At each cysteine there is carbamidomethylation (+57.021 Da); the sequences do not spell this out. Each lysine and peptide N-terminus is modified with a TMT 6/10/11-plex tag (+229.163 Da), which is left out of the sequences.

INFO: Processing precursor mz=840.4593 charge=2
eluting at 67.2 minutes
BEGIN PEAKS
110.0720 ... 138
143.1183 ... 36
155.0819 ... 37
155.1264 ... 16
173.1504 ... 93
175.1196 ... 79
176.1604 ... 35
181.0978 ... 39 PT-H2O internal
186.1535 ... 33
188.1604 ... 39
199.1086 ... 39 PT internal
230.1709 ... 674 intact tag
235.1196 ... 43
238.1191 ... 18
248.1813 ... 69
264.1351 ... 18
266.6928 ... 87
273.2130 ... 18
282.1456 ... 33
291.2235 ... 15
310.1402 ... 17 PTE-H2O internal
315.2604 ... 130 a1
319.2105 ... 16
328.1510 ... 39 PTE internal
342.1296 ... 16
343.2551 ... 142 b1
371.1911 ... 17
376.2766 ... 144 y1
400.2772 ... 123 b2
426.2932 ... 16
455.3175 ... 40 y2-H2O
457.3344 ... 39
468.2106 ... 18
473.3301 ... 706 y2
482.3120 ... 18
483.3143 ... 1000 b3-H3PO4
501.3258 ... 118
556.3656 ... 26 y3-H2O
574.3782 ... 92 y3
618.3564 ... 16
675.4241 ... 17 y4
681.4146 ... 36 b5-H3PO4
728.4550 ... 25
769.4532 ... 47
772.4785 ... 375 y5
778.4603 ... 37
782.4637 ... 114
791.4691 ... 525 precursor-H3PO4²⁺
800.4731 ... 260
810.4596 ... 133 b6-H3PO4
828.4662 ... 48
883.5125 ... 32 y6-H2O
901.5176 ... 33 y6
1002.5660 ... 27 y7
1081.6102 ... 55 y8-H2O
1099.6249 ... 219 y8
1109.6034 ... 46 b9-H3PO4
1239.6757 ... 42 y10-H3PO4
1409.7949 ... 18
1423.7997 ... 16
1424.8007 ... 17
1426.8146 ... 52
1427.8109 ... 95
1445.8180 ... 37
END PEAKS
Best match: LGT(ph)PTEPTTPK, 99%
Molecular formula: C66[13C]8H125N14[15N]2O25P | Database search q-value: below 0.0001 | Source protein: Rho GTPase-activating protein 33 (Arhgap33, Q80YF9) | Position in protein: 580-590 | Organism: Mus musculus | Neutral mass: 1678.904 Da | Residues the ladder does not order: none

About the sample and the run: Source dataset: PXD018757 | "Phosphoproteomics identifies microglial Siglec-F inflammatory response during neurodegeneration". Origin (species): Mus musculus. Conditions of this sample: method: TMT labelled, phosphopeptide enrichment, LC-MS/MS. Enzymatic digestion was performed using trypsin. Note that fragmentation was by HCD.